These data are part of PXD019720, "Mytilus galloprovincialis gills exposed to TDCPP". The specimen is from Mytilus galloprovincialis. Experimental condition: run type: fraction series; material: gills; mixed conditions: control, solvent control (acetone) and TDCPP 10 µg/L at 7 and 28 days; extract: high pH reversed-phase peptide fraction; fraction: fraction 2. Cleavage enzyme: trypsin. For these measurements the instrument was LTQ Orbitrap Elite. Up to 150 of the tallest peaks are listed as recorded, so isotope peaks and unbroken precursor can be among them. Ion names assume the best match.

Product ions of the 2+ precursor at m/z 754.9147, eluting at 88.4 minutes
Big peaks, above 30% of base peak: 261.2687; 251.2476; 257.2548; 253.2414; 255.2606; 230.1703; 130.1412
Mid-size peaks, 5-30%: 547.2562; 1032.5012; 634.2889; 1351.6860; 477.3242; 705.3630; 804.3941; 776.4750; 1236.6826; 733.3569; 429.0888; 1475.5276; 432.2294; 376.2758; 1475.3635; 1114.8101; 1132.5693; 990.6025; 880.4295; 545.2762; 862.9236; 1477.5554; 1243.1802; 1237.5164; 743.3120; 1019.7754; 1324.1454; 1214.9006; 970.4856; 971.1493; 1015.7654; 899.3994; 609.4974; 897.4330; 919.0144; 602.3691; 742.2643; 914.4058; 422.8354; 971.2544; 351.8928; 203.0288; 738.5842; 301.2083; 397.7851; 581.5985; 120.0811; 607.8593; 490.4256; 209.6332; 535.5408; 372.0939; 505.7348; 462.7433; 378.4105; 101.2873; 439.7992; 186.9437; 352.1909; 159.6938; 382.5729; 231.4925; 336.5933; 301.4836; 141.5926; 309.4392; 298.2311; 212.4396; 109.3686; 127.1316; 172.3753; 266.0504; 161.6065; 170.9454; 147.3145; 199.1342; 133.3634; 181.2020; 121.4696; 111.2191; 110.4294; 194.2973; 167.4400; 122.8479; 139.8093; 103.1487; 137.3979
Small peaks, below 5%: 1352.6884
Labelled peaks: tag ion (230.17), reporter (130.14), b3 (547.26), b8 (1032.50), b4 (634.29), y2 (477.32), a5 (705.36), b6 (804.39), y5 (776.48), b5 (733.36), b2 (432.23), y1 (376.28), reporter (127.13)
Best match: [TMT6plex]-SDDSVALDTK[TMT6plex]
Conf.: 90%
Elemental formula: C58[13C]8H111N13[15N]2O24 | Error: +0.9 ppm | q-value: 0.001 | From protein: Protein kinase C and casein kinase substrate in neurons protein (MGAL_10B024475, A0A8B6CA66) | Species: Mytilus galloprovincialis | Order taken from the database: S1-D2, L7-D8